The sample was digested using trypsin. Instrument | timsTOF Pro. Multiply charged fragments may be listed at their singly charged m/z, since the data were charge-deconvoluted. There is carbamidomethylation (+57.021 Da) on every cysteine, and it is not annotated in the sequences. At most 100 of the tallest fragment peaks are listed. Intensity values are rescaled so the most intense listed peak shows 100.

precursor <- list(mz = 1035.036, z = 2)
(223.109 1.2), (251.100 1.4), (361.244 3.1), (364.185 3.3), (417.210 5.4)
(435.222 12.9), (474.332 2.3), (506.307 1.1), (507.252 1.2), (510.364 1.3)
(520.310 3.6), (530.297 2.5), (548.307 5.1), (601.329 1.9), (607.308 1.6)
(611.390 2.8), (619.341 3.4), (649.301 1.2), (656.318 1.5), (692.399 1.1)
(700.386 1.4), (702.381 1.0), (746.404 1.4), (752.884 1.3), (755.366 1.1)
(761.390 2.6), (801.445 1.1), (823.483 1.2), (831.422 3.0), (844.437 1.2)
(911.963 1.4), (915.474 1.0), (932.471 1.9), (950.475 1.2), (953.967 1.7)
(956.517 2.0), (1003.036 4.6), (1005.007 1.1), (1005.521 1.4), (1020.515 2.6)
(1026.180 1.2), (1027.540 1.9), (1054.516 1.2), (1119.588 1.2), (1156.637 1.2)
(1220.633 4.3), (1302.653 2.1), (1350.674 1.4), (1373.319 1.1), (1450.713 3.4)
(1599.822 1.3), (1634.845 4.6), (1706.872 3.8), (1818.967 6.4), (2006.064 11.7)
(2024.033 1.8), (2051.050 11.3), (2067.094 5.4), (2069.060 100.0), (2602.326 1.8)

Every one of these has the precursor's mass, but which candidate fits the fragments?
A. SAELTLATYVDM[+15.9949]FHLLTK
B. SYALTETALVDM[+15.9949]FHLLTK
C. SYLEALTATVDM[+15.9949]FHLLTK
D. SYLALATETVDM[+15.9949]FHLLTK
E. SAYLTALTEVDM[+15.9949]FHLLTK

Select D (SYLALATETVDM[+15.9949]FHLLTK).

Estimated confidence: 0.99
What each peak is:
mz,ion
361.244,y3
474.332,y4
611.390,y5
1020.515,y8
1119.588,y9
1220.633,y10
1450.713,y12
761.390,y13²⁺
1634.845,y14
1818.967,y16
251.100,b2
364.185,b3
435.222,b4
548.307,b5
619.341,b6
950.475,b9
956.517,y8-CH4SO
1156.637,y10-CH4SO
752.884,y13-NH3²⁺
844.437,y15-H2O²⁺
417.210,b4-H2O
530.297,b5-H2O
601.329,b6-H2O
702.381,b7-H2O
831.422,b8-H2O
932.471,b9-H2O
223.109,a2
520.310,a5
1003.036,parent-CH4SO²⁺
2069.060,parent